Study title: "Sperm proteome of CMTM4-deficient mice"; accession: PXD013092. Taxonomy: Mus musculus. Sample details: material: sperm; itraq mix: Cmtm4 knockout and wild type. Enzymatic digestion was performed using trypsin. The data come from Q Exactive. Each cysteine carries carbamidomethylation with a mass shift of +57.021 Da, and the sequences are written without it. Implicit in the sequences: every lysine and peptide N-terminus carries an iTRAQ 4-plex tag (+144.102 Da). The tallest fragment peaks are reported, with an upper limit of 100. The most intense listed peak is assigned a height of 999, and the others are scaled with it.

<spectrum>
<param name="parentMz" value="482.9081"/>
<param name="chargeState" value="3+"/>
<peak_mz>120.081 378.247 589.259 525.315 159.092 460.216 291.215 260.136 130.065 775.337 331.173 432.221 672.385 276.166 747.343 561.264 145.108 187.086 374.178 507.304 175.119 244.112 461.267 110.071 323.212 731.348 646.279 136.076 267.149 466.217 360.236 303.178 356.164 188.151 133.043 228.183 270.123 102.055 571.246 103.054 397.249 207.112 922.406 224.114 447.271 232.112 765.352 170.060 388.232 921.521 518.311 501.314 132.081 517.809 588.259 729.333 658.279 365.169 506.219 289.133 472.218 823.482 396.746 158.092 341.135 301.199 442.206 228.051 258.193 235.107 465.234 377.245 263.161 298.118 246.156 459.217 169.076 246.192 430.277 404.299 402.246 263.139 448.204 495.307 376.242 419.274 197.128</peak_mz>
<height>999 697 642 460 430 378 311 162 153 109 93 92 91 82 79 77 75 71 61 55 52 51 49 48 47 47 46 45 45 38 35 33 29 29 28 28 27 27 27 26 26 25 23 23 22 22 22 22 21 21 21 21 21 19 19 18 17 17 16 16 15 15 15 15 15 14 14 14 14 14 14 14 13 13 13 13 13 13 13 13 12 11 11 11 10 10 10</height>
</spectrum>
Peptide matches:
  DAEEWFFSK (high, 99%)
Molecular formula: C63[13C]6H95N13[15N]2O19
Calculated monoisotopic mass: 1445.7071 Da
Intensity explained: 75%
Source protein: Keratin, type I cytoskeletal 14 (Krt14, Q61781)
Neutral mass: 1445.702 Da
Identified fragments: y(1) 291.215 | y(2) 378.247 | y(3) 525.315 | y(3)++ 263.161 | y(4) 672.385 | b(1) 260.136 | b(2) 331.173 | b(3) 460.216 | b(4) 589.259 | b(5) 775.337 | b(6) 922.406 | y(2)-H2O 360.236 | y(3)-H2O 507.304 | b(3)-H2O 442.206 | b(4)-H2O 571.246 | a(2) 303.178 | a(3) 432.221 | a(4) 561.264 | a(5) 747.343 | int(FS-CO) 207.112 | int(FS) 235.107 | imm(E) 102.055 | imm(F) 120.081 | imm(W) 159.092 | whole tag 145.108